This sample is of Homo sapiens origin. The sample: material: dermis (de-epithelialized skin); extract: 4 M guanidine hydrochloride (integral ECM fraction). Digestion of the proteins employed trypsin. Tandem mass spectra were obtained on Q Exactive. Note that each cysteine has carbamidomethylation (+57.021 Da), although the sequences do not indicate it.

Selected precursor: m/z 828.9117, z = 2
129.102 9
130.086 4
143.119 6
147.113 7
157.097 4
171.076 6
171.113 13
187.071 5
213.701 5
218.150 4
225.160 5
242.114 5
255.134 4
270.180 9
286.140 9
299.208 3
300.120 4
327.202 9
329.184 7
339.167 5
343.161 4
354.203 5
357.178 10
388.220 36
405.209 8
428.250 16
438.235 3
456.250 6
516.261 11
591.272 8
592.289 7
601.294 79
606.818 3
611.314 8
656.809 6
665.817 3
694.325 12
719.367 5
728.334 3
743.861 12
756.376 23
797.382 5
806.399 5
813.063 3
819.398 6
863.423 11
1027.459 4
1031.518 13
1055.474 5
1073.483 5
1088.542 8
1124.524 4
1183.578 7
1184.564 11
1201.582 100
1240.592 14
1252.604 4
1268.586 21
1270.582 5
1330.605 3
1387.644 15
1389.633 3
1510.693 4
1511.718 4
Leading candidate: GLVGEP[Oxidation]GPAGSKGESGNK
Confidence: 90%
Other contenders: none found
Molecular formula: C68H113N21O27 | Theoretical neutral mass: 1655.8115 Da | Precursor error: -1.6 ppm | Residues the ladder does not order: G1-L2, P8-A9, G13-E14, S15-N17
Fragment matches: {"y13": 1201.58, "y13++": 601.29, "a5": 428.25, "y15": 1387.64, "b2": 171.11, "y11": 1031.52, "y15++": 694.33, "y16++": 743.86, "y11++": 516.26, "y13-NH3": 1184.56, "y9": 863.42, "b3": 270.18, "y1-H2O": 129.10, "b4": 327.20, "internal VGE": 286.14, "y12": 1088.54, "y4": 405.21, "y6": 591.27, "y13-H2O": 1183.58, "y13-H2O++": 592.29, "y1": 147.11, "internal P[Oxidation]G": 171.08, "b5": 456.25, "y14-H2O++": 656.81, "a2": 143.12, "y7": 719.37, "internal P[Oxidation]GPA": 339.17, "y8": 806.40, "internal GE": 187.07, "internal VG": 157.10, "y1-NH3": 130.09, "b17": 1510.69, "b14": 1252.60, "internal GEP[Oxidation]": 300.12, "y14": 1330.61, "y14++": 665.82, "b5-H2O": 438.24, "a4": 299.21}